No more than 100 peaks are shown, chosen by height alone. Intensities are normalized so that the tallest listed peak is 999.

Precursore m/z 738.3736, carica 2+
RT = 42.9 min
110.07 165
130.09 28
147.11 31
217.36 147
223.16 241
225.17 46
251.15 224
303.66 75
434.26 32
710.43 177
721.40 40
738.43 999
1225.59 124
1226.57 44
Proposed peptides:
  HLAEEYEGISSIK (prob. 0.90)
Mods: none | Formula: C65H102N16O23 | Error: +1.5 ppm | Share of listed intensity explained: 36% | Precursor neutral mass: 1474.733 Da
Peak labels:
imm H 110.07
y1-NH3+ 130.09
y1+ 147.11
a2+ 223.16
b2+ 251.15
y4+ 434.26
y11+ 1225.59

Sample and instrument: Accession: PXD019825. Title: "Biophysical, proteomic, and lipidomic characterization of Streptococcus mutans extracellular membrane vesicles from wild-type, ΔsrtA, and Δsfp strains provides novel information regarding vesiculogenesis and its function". Source species: Streptococcus mutans serotype C. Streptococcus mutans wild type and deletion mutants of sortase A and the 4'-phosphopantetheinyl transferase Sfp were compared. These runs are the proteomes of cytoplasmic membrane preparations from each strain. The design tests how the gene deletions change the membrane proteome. Digested with trypsin. Analysis was carried out on Q Exactive HF.